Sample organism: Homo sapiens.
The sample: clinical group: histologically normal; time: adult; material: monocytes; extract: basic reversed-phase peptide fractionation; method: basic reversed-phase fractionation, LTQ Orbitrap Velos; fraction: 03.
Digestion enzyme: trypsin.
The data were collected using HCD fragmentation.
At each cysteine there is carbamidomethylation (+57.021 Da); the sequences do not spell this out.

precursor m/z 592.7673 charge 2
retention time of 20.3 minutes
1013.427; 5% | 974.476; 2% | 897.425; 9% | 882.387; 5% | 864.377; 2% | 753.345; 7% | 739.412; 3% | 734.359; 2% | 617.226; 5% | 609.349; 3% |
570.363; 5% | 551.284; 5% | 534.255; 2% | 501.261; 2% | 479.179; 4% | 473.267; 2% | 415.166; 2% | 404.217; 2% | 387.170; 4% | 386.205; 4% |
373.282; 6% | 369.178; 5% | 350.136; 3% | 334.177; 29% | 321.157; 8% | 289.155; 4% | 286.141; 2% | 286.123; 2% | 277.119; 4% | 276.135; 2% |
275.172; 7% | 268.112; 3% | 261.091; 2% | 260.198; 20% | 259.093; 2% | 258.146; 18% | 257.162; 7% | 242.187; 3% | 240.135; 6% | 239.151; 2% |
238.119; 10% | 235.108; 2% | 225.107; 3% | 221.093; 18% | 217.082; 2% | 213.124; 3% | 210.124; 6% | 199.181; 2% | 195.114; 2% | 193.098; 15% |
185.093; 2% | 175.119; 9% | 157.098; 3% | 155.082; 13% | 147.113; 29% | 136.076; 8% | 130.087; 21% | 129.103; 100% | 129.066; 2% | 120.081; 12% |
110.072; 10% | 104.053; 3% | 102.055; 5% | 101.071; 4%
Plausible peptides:
1) (+43.01)-KMESDFEQK (0.99)
Mods: carbamylation on the N-terminus; Molecular formula: C49H77N13O19S; Theoretical neutral mass: 1183.5179 Da; Mass error: +1.8 ppm; Bonds covered: 7 of 8; Organism: Homo sapiens; Precursor neutral mass: 1183.520 Da; Stretches of unproven order: S4-D5
Peak labels: y1-H2O+ at 129.103, y1+ at 147.113, y1-NH3+ at 130.087, y2-NH3+ at 258.146, imm. F at 120.081, y2+ at 275.172, y6+ at 753.345, y2-H2O+ at 257.162, y8+ at 1013.427, imm. E at 102.055, y4+ at 551.284, b5-NH3+ at 617.226, y7+ at 882.387, imm. Q at 101.071, y3-H2O+ at 386.205, ESDF internal at 479.179, SDF internal at 350.136, imm. M at 104.053, b3-NH3+ at 415.166, y7-H2O+ at 864.377, y3+ at 404.217, y4-NH3+ at 534.255, b2-NH3+ at 286.123